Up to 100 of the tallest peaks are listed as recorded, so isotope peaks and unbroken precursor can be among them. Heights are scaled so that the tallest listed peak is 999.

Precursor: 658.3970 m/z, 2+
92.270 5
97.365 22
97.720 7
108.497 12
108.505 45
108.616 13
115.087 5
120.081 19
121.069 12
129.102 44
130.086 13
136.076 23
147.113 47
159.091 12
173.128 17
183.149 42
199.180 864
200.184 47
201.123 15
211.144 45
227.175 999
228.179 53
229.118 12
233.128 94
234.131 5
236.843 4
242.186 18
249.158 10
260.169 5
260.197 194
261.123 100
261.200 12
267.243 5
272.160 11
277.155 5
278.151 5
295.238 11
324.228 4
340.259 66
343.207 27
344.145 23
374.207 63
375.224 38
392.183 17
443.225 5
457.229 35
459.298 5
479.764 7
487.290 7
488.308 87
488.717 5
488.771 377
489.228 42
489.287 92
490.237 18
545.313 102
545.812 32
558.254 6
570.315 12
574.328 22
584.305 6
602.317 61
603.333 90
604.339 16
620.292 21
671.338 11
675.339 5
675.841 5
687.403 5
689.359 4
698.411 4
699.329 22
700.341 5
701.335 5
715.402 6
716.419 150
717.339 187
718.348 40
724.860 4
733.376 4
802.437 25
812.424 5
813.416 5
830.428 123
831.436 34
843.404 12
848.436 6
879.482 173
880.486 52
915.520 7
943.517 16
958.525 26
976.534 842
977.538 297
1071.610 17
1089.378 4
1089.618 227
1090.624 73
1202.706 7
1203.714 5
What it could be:
1. LILPYLDLDLK, probability 50%
2. LILPYLDIDLK, probability 50%
Peak annotations for the first candidate: y1 147.113; y2 260.197; y3 375.224; y4 488.308; y5 603.333; y6 716.419; y7 879.482; y8 976.534; y8²⁺ 488.771; y9 1089.618; y9²⁺ 545.313; y10 1202.706; b2 227.175; b3 340.259; y1-H2O 129.102; y1-NH3 130.086; y2-H2O 242.186; y6-H2O 698.411; y8-H2O 958.525; y8-H2O²⁺ 479.764; y9-H2O 1071.610; a2 199.180; LP-CO internal 183.149; LD-CO internal 201.123; LP internal 211.144; LD internal 229.118; PY-CO internal 233.128; YL-CO internal 249.158; PY internal 261.123; YL internal 277.155; ILP internal 324.228; DLD internal 344.145; LPY internal 374.207; YLD internal 392.183; LDLD internal 457.229; ILPY internal 487.290; PYLDL internal 602.317; immonium Y 136.076; a2+i 200.184; b2+i 228.179; PY-CO internal+i 234.131; y2+i 261.200; y9²⁺+i 545.812; y5+i 604.339; y7+i 880.486; y8+i 977.538; y9+i 1090.624; y10+i 1203.714

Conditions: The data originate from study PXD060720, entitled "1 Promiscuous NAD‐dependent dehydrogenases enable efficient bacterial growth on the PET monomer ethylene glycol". Sample: Paracoccus denitrificans SD1. Conditions of this sample: material: cells. The digest was prepared with trypsin. The measurements used Orbitrap Exploris 480 as the mass spectrometer and HCD for fragmentation.